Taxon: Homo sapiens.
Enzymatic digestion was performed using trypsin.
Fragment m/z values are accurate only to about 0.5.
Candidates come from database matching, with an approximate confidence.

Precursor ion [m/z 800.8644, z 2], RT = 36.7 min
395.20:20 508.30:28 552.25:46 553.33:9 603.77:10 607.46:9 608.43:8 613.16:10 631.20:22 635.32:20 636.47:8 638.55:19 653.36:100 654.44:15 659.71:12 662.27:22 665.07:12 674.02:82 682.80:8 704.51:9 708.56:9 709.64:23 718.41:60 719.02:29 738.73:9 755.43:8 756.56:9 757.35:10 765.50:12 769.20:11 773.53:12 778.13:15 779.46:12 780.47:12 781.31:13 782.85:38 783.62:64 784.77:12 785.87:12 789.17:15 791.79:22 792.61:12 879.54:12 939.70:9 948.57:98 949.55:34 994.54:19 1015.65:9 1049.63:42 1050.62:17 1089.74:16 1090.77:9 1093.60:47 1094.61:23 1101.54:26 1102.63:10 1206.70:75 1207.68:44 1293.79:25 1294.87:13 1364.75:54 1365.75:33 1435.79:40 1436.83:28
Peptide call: HGEEVTPEDVLSAAM[Oxidation], 0.99
Mods: oxidation on M15
Elemental formula: C66H105N17O27S
Monoisotopic mass: 1599.7087 Da
Precursor mass error: +3.5 ppm
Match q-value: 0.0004
Protein match: Pyruvate carboxylase, mitochondrial (PC, P11498)
Residues: 998-1012
Cleavage: one end was not made by the enzyme
Stretches of unproven order: H1-V5, P7-E8
Labelled peaks:
395.20 20 y(4)
508.30 28 y(5)
552.25 46 b(5)
553.33 9 b(5) isotope
603.77 10 unknown
607.46 9 y(6)
608.43 8 unknown
613.16 10 unknown
631.20 22 unknown
635.32 20 b(6)-H2O
636.47 8 b(6)-H2O isotope
638.55 19 unknown
653.36 100 b(6)
654.44 15 b(6) isotope
659.71 12 unknown
662.27 22 unknown
665.07 12 unknown
674.02 82 unknown
682.80 8 unknown
704.51 9 unknown
708.56 9 unknown
709.64 23 unknown
718.41 60 b(14) 2+
719.02 29 unknown
738.73 9 unknown
755.43 8 unknown
756.56 9 unknown
757.35 10 unknown
765.50 12 unknown
769.20 11 unknown
773.53 12 unknown
778.13 15 unknown
779.46 12 unknown
780.47 12 unknown
781.31 13 unknown
782.85 38 unknown
783.62 64 unknown
784.77 12 unknown
785.87 12 unknown
789.17 15 unknown
791.79 22 unknown
792.61 12 unknown
879.54 12 b(8)
939.70 9 unknown
948.57 98 y(9)
949.55 34 y(9) isotope
994.54 19 b(9)
1015.65 9 unknown
1049.63 42 y(10)
1050.62 17 y(10) isotope
1089.74 16 unknown
1090.77 9 unknown
1093.60 47 b(10)
1094.61 23 b(10) isotope
1101.54 26 unknown
1102.63 10 unknown
1206.70 75 b(11)
1207.68 44 b(11) isotope
1293.79 25 b(12)
1294.87 13 b(12) isotope
1364.75 54 b(13)
1365.75 33 b(13) isotope
1435.79 40 b(14)
1436.83 28 b(14) isotope